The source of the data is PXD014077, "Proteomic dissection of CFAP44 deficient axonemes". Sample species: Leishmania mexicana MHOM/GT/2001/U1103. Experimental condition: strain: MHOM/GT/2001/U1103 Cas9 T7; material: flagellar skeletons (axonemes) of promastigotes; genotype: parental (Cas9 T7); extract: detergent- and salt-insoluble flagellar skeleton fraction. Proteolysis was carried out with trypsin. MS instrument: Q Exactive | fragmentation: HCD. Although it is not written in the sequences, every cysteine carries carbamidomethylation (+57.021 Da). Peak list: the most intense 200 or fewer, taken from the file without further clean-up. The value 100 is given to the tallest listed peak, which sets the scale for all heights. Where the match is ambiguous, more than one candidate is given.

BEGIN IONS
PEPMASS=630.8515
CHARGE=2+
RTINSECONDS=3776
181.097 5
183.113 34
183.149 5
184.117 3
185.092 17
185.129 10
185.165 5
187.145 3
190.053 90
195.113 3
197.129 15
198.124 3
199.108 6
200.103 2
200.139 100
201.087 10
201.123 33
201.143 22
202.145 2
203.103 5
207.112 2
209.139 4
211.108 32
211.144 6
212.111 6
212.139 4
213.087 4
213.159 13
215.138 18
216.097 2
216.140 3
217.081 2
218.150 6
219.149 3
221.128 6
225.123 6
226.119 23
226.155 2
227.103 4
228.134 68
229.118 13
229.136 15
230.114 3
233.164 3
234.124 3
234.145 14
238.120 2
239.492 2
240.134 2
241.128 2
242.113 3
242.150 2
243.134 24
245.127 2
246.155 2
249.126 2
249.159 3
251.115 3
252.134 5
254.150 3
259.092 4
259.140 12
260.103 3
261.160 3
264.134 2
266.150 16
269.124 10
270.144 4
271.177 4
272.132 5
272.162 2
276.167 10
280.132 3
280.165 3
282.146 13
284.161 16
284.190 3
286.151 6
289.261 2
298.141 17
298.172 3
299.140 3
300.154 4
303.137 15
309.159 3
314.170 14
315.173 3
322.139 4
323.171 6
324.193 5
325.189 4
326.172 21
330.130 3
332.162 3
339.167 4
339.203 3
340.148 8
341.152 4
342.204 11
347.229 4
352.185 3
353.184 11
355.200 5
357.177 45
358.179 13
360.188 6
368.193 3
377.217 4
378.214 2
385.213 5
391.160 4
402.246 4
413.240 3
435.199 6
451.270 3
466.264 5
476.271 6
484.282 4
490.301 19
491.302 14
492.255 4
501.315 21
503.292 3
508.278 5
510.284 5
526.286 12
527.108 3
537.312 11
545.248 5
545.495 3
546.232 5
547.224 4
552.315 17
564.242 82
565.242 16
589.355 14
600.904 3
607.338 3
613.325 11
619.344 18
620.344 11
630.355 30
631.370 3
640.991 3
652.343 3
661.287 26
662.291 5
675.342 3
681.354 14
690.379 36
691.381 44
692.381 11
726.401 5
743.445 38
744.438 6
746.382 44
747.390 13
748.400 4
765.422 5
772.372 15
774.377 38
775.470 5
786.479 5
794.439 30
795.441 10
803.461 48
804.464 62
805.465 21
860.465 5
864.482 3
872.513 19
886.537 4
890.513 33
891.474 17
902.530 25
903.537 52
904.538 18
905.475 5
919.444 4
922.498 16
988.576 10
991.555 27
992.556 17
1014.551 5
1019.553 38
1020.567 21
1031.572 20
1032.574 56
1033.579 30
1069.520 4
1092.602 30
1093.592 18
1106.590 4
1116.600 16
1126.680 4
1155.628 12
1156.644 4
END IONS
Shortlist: {"APTTFLEVLNR": "good"}
Formula: C57H93N15O17
Matched intensity: 10%
Bonds covered: 6 of 10
Protein's organism: Leishmania mexicana
Neutral mass: 1259.688 Da
Residues the ladder does not order: A1-P2, L6-E7, L9-R11
Fragment ions: 743.45 y6, 890.51 y7, 1092.60 y9, 991.56 y8, 501.32 y4, 872.51 y7-H2O, 992.56 y8 isotope, 353.18 b4-H2O, 613.33 b6-H2O, 272.13 y2-NH3, 252.13 b3-H2O, 385.21 y3-NH3, 726.40 y6-NH3, 484.28 y4-NH3, 270.14 b3, 402.25 y3, 242.15 a3